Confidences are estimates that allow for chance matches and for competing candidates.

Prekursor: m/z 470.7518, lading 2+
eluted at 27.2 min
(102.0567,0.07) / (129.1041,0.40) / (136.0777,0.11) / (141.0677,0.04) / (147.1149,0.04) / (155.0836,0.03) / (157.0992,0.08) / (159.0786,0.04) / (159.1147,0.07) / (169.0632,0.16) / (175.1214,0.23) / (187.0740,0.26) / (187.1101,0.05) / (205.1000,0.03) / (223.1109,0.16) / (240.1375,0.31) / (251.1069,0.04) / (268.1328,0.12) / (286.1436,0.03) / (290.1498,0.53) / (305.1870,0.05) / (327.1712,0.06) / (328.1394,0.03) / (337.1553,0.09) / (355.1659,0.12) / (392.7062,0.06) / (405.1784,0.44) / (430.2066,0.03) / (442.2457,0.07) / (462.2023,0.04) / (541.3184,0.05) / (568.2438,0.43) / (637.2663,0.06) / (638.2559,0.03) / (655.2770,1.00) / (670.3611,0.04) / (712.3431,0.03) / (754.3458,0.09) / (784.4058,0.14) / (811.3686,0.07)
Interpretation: GVNEVHGTK - very likely, 95%
Mods: none
Formula: C39H65N13O14
Monoisotopic mass: 939.4774 Da
Precursor mass error: +12.4 ppm
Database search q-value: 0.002
Source protein: PF03932 family protein CutC (cutC, A0A5F0ME39)
Location: 200-208
Protein's organism: Carnobacterium divergens
Assignments: [(102.0567, "E immonium"), (129.1041, "a2"), (147.1149, "y1"), (157.0992, "b2"), (305.1870, "y3"), (327.1712, "y6-NH3++"), (392.7062, "y7++"), (442.2457, "y4"), (541.3184, "y5"), (670.3611, "y6"), (784.4058, "y7")]

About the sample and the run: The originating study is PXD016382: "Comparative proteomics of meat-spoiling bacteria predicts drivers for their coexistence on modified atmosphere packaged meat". Experimental condition: material: bacterial cells; medium: meat simulation medium; time: exponential growth phase. Peptides were generated by digestion with trypsin. Instrument and fragmentation method: Q Exactive HF-X, HCD.